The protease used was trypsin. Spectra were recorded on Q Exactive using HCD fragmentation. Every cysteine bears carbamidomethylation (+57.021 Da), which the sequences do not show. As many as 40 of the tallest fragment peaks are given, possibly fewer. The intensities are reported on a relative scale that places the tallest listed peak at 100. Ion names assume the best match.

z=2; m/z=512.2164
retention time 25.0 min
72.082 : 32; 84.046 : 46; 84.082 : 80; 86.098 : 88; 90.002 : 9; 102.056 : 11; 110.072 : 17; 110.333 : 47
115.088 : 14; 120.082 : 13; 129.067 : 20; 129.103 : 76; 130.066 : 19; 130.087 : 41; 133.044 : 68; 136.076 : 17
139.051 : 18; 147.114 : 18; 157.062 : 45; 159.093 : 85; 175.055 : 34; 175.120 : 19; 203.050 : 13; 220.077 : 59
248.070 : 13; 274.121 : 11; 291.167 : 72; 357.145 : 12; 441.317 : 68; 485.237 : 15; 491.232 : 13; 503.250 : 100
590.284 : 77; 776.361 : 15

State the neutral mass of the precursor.
1022.418 Da, i.e. (m/z − 1.00728) × 2.

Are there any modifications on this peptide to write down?
No modifications to list.

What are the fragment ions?
503.25 = y5; 159.09 = immonium W; 84.08 = immonium K-NH3; 590.28 = y6; 129.10 = y1-H2O; 291.17 = y3; 133.04 = a1; 220.08 = a2; 130.09 = y1-NH3; 147.11 = y1; 776.36 = y7; 485.24 = y5-H2O; 248.07 = b2; 357.15 = int. SPDG; 274.12 = int. SW

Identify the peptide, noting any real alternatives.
{"CSWSPDGSK": "99%"}

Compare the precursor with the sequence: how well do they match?
The error is +5.4 ppm, given a calculated m/z of 512.2136.

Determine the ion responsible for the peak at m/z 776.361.
m/z 776.361: y7, the last 7 residues (WSPDGSK), charge 1+.